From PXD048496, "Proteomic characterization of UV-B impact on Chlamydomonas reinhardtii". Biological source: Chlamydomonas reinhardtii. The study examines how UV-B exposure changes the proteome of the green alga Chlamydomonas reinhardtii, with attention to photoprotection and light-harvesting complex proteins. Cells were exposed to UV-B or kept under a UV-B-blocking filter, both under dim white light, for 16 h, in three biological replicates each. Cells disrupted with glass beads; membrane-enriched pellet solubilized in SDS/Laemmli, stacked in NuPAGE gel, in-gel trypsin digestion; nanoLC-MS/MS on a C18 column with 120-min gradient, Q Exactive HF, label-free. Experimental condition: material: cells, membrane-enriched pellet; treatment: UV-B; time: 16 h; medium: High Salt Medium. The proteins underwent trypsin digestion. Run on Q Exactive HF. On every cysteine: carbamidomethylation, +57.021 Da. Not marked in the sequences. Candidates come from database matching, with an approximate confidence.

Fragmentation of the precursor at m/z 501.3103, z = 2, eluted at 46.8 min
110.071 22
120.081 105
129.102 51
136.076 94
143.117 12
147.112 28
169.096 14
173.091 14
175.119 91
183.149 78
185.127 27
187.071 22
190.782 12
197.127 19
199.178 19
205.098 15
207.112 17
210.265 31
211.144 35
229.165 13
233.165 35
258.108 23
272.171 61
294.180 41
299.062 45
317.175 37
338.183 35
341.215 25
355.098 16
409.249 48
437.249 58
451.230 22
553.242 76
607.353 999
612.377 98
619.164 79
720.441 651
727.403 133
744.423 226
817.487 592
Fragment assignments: y1 175.119 | y2 338.183 | y3 437.249 | y5 607.353 | y6 720.441 | y7 817.487 | y7++ 409.249 | b2 185.127 | internal AP 169.096 | internal PL-CO 183.149 | internal PL 211.144 | immonium Y 136.076
Candidate: IAPLGLVYR
Probability: 99%
Also possible: none
PTMs: none; Calculated mass: 1000.6070 Da; Bonds covered: 6 of 8; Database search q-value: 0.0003; Protein match: ADP-ribosylhydrolase ARH3 (CHLRE_06g278157v5, A0A2K3DNZ9); Residues whose order the peaks leave open: I1-A2, G5-L6